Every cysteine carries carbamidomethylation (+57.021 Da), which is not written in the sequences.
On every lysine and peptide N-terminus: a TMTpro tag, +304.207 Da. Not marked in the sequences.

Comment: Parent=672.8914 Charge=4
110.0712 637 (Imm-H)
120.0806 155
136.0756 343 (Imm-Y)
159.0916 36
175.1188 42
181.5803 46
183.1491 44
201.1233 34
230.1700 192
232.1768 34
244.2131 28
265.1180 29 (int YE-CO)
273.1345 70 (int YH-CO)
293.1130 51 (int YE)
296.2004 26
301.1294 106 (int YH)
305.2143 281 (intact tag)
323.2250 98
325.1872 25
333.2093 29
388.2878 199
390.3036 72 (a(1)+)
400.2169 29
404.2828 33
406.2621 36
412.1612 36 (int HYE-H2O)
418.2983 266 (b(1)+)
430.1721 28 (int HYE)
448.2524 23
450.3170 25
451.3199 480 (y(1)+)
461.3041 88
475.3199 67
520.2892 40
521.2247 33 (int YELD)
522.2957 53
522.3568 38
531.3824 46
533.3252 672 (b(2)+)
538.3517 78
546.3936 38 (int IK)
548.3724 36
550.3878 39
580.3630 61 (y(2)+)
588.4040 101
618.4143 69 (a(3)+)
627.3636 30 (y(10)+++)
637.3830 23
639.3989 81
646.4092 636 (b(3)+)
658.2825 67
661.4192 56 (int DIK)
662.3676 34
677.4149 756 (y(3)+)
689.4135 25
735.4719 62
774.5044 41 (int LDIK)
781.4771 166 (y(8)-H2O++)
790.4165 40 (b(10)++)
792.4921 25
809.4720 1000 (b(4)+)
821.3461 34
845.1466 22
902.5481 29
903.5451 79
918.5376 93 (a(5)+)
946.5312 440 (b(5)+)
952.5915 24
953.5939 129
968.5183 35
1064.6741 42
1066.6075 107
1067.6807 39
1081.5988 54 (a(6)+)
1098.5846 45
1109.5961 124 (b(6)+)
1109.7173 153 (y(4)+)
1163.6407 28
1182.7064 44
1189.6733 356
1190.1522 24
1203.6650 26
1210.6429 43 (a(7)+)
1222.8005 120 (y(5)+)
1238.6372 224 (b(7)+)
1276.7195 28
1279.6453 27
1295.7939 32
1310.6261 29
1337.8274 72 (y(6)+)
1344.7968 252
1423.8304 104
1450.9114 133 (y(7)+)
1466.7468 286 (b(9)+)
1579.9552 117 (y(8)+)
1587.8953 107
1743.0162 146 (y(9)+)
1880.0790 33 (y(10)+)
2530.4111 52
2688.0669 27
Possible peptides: {"IDIYHYELDIKPEK": 0.99}
Chemical formula: C107[13C]21H201N21[15N]6O34
Mass error: +0.3 ppm
Protein match: Protein argonaute-2 (Ago2, Q8CJG0)
Residues: 53-66
Observed mass: 2687.536 Da
Order taken from the database: none

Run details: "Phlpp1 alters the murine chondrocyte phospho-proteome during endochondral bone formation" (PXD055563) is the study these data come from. The analysed material came from Mus musculus. The sample: material: chondrocytes; extract: total protein (unenriched); fraction: 07. Digest: trypsin. Instrument used: Orbitrap Fusion Lumos.